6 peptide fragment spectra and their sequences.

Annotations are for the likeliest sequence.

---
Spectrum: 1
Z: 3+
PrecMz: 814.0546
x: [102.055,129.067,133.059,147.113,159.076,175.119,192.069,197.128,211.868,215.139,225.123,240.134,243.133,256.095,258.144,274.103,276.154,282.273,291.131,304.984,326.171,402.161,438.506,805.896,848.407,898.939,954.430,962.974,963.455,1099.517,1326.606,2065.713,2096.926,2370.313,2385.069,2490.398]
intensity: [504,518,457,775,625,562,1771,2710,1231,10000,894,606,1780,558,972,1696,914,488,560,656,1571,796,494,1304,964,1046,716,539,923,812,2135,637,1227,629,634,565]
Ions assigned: y(1) +K at 147.113 | y(2) +E at 276.154 | y(7) at 848.407 | y(8) +D at 963.455 | y(11) +TYV at 1326.606 | y(14) 2+ +NGI at 805.896 | y(16) 2+ +SV at 898.939 | y(17) 2+ +Q at 962.974 | y(20) 2+ +TGD at 1099.517 | b(2) +EI at 243.133 | y(2)-H2O at 258.144 | b(2)-H2O at 225.123 | b(3)-H2O at 326.171 | a(1) at 102.055 | a(2) at 215.139 | internal TG at 159.076 | internal TGD-H2O at 256.095 | internal TGD at 274.103 | internal TGDQ at 402.161
Rank 1: EITGDQSVNGITYVDRETGEEK (good)
Mods: none
Molecular formula: C101H162N28O42
Share of listed intensity explained: 67%
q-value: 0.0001

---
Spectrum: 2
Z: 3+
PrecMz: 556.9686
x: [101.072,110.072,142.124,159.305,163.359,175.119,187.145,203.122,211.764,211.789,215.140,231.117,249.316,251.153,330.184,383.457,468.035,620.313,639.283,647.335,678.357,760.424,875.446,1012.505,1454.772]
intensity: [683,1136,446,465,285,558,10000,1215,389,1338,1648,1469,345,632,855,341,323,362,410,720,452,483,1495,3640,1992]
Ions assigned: y(1) +R at 175.119 | y(5) at 647.335 | y(6) +L at 760.424 | y(7) +D at 875.446 | y(8) +H at 1012.505 | y(11) 2+ +MVL at 678.357 | y(12) +V at 1454.772 | b(2) +TI at 215.140 | a(2) at 187.145 | internal VM-CO at 203.122 | internal VM at 231.117 | internal LH at 251.153 | internal VMV at 330.184 | imm H at 110.072
Rank 1: TIVMVLHDLNLAC[+71.0371]R (good)

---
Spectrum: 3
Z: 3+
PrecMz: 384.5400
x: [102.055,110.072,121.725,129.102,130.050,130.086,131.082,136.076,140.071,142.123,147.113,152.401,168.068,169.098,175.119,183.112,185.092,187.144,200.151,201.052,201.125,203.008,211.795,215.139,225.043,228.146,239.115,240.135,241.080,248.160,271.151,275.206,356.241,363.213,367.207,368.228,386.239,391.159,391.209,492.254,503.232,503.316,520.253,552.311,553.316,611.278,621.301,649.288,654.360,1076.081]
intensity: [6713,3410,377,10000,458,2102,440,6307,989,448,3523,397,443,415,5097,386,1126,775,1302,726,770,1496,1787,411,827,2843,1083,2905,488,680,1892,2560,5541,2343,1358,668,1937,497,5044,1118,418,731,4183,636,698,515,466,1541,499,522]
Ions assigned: y(1) +K at 147.113 | y(2) +K at 275.206 | y(4) +VE at 503.316 | b(2) +RA at 228.146 | b(3) +Y at 391.209 | b(4) +E at 520.253 | b(5) +E at 649.288 | y(1)-H2O at 129.102 | y(1)-NH3 at 130.086 | y(3)-H2O at 386.239 | a(2) at 200.151 | a(3) at 363.213 | a(4) at 492.254 | a(5) at 621.301 | imm E at 102.055 | imm Y at 136.076
Rank 1: RAYEEVEKK (firm)
Mods: none
Molecular formula: C50H82N14O17
Share of listed intensity explained: 57%
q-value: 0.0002

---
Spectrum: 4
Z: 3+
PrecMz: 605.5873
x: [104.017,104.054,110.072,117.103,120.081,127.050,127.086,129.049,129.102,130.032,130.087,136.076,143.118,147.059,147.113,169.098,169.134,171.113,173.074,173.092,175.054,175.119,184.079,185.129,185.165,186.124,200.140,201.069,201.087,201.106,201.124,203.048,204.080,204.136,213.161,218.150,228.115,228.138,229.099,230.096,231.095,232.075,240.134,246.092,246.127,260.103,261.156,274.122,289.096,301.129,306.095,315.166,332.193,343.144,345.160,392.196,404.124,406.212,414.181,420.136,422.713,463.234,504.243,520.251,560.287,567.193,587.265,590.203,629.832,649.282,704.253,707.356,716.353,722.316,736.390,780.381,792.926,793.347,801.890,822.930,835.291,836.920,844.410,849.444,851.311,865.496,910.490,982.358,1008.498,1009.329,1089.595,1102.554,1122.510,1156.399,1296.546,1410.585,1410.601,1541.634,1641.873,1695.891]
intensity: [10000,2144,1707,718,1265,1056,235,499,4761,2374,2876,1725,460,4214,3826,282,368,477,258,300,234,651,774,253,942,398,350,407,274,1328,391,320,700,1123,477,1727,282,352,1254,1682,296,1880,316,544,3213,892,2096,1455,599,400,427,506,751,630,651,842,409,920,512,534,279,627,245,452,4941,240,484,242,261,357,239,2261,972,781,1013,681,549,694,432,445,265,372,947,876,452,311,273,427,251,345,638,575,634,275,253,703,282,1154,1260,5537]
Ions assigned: y(1) +K at 147.113 | y(2) +A at 218.150 | y(3) +N at 332.193 | y(4) +M at 463.234 | y(5) +P at 560.287 | y(6) +F at 707.356 | y(7) +H at 844.410 | y(7) 2+ at 422.713 | y(8) 2+ +Y at 504.243 | y(9) +D at 1122.510 | y(10) +C[+71.0371] at 1296.546 | y(11) +N at 1410.585 | y(12) +M at 1541.634 | b(2) +VC[+71.0371] at 274.122 | y(1)-H2O at 129.102 | y(1)-NH3 at 130.087 | y(2)-H2O at 200.140 | y(2)-NH3 at 201.124 | y(3)-NH3 at 315.166 | a(2) at 246.127 | internal PMN at 343.144 | internal NC[+71.0371]D at 404.124 | internal PMNA at 414.181 | internal C[+71.0371]MN at 420.136 | internal C[+71.0371]DYH at 590.203 | imm M at 104.054 | imm H at 110.072 | imm F at 120.081 | imm Y at 136.076
Rank 1: VC[+71.0371]MNC[+71.0371]DYHFPMNAK (good)

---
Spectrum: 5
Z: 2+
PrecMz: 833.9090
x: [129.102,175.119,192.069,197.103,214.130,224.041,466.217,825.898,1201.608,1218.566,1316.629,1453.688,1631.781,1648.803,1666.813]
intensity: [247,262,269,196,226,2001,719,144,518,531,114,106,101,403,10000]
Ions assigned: y(1) +R at 175.119 | y(10) at 1201.608 | y(11) +D at 1316.629 | y(12) +H at 1453.688 | b(2) +GR at 214.130 | b(4) +HD at 466.217 | b(2)-NH3 at 197.103 | precursor at 1666.813
Rank 1: GRHDGLMYYTIGQR (good)
Mods: none
Molecular formula: C72H111N23O21S
Share of listed intensity explained: 77%
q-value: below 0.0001

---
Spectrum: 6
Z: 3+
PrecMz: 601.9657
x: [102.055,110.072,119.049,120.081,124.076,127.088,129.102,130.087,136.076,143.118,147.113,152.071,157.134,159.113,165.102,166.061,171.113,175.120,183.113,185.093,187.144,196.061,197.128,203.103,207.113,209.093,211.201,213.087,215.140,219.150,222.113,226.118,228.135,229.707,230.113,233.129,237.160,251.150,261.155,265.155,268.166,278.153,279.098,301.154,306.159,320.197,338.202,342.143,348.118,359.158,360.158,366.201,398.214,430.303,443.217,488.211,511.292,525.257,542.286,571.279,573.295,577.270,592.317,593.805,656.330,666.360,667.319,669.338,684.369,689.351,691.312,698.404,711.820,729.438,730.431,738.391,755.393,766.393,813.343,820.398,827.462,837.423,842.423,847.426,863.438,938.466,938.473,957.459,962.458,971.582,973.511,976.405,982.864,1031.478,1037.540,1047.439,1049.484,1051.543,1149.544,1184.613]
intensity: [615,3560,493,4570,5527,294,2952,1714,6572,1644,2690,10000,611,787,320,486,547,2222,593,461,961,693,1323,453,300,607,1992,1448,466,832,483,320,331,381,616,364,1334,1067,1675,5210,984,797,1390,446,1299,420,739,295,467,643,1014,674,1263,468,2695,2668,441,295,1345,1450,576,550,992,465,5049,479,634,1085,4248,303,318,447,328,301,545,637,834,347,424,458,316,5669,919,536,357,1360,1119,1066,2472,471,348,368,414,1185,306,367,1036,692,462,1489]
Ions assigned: y(1) +R at 175.120 | y(2) +M at 306.159 | y(3) +H at 443.217 | y(3) 2+ at 222.113 | y(4) +V at 542.286 | y(5) +N at 656.330 | y(6) +V at 755.393 | y(7) +S at 842.423 | y(8) +D at 957.459 | b(5) at 571.279 | b(6) +I at 684.369 | b(7) +Y at 847.426 | b(8) +D at 962.458 | b(9) +S at 1049.484 | b(9) 2+ at 525.257 | b(6)-H2O at 666.360 | b(9)-H2O at 1031.478 | a(1) at 102.055 | imm H at 110.072 | imm Y at 136.076
Rank 1: EVRDAIYDSVNVHMR (firm)
Mods: none
Molecular formula: C76H122N24O25S
Share of listed intensity explained: 30%
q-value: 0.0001

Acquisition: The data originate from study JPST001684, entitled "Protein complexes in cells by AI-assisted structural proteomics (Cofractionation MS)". This one is from Bacillus subtilis subsp. subtilis str. 168. The study maps protein–protein interactions in Bacillus subtilis by combining in-cell crosslinking MS, co-fractionation MS and AlphaFold-Multimer structure prediction. In this co-fractionation dataset, lysates of cells crosslinked in vivo with DSSO and of untreated cells (three replicates each) were separated by size exclusion chromatography and fractions analysed by label-free LC-MS/MS to compare co-elution profiles. Peptides were produced with trypsin as the protease. The peptides were measured on Q Exactive.